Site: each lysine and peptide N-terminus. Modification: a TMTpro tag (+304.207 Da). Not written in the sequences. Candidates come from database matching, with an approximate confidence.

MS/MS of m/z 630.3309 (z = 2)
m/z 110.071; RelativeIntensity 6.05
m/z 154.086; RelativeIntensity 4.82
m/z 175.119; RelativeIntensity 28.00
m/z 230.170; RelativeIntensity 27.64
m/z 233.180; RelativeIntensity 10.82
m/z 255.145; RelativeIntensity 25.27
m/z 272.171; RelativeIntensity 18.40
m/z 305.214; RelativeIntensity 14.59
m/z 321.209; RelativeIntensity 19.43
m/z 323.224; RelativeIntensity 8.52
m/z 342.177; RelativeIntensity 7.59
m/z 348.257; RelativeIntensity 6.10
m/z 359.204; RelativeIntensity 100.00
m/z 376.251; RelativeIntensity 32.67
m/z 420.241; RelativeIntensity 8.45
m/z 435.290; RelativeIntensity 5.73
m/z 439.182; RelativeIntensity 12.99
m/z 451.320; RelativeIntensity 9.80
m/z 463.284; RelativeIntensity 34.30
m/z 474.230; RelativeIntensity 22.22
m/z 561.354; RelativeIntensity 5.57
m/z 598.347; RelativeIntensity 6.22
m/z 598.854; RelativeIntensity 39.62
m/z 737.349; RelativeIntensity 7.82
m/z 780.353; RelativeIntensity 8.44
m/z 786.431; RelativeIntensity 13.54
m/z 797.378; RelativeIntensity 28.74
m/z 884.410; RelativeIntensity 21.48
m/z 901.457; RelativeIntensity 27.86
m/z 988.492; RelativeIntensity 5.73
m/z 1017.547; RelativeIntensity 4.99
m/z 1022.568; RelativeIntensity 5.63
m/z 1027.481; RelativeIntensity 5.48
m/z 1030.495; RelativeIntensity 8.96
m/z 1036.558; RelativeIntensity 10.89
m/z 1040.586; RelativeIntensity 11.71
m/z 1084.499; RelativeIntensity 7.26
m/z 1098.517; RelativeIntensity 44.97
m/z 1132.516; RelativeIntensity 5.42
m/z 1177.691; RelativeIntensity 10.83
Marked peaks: 175.119: y1 +R; 272.171: y2 +P; 359.204: y3 +S; 474.230: y4 +D; 797.378: y7 +PPE; 884.410: y8 +S; 376.251: b1 +A; 463.284: b2 +S; 786.431: b5 +PPE; 901.457: b6 +D; 988.492: b7 +S; 255.145: y2-NH3; 342.177: y3-NH3; 780.353: y7-NH3; 348.257: a1; 435.290: a2; 439.182: int(PPED); 305.214: tag ion
Peptide call: ASPPEDSPR
Match probability: 0.99
Competing matches: none
Elemental formula: C47[13C]7H87N13[15N]2O19 | Calculated monoisotopic mass: 1258.6478 Da | Error: -0.5 ppm | Explained intensity: 60% | Species: Mus musculus | Precursor neutral mass: 1258.647 Da | Residues whose order the peaks leave open: P3-E5

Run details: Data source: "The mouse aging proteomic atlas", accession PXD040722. Sample organism: Mus musculus. Sample conditions: strain: C57BL/6J; genotype: wild type; mixed in run: ages 6, 15, 24 and 30 months. Digestion: trypsin. Instrument of acquisition: Orbitrap Fusion Lumos.